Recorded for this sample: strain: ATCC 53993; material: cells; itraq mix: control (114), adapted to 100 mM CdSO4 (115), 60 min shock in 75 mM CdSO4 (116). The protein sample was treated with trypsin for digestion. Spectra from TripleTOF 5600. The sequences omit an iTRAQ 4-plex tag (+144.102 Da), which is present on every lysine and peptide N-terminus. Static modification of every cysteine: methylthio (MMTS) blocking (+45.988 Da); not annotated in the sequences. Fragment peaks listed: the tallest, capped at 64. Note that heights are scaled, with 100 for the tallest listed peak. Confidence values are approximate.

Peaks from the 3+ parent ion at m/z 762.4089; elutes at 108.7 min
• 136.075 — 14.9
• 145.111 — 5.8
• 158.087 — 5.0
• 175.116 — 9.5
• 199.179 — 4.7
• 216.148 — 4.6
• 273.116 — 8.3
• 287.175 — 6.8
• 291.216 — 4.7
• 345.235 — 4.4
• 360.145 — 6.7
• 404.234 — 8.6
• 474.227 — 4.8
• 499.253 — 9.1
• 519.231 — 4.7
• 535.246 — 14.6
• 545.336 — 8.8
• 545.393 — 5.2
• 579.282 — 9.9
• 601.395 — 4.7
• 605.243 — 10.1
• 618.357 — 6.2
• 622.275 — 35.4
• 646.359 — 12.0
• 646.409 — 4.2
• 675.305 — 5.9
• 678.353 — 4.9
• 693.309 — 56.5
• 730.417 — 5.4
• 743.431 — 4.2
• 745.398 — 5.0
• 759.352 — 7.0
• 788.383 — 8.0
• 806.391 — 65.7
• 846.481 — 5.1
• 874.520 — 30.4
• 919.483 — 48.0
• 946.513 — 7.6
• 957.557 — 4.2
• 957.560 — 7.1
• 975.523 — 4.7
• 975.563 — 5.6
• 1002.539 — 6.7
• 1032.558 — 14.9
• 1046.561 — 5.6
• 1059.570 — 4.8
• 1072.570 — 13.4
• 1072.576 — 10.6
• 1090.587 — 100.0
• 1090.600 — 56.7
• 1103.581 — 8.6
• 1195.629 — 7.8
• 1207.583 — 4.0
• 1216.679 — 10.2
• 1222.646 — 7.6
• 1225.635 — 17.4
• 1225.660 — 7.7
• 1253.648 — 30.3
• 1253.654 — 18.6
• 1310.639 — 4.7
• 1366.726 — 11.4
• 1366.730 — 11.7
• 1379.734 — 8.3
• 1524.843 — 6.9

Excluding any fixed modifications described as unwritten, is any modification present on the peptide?
Nope.

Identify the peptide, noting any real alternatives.
KQTDITDYLIIASGTSDR (confidence 98%)

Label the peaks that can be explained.
136.08 = immonium Y, 175.12 = y1, 273.12 = y2-NH3, 360.15 = y3-NH3, 535.25 = y5, 605.24 = y6-NH3, 622.28 = y6, 646.41 = b3, 675.31 = y7-H2O, 693.31 = y7, 743.43 = b4-H2O, 788.38 = y8-H2O, 806.39 = y8, 874.52 = b5, 919.48 = y9, 946.51 = b15-NH3 2+, 957.56 = b6-H2O, 975.56 = b6, 1032.56 = y10, 1072.58 = b7-H2O, 1090.60 = b7, 1195.63 = y11, 1225.66 = a8, 1253.65 = b8, 1310.64 = y12, 1366.73 = b9

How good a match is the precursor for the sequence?
The m/z calculates to 762.4124, so the error is -4.6 ppm.

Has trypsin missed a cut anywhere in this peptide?
The enzyme failed to cut after K1, giving a count of 1.

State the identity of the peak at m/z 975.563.
m/z 975.563 corresponds to b6, i.e. the first 6 residues (KQTDIT), charge 1+.

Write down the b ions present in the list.
b3, b5, b6, b7, b8 and b9.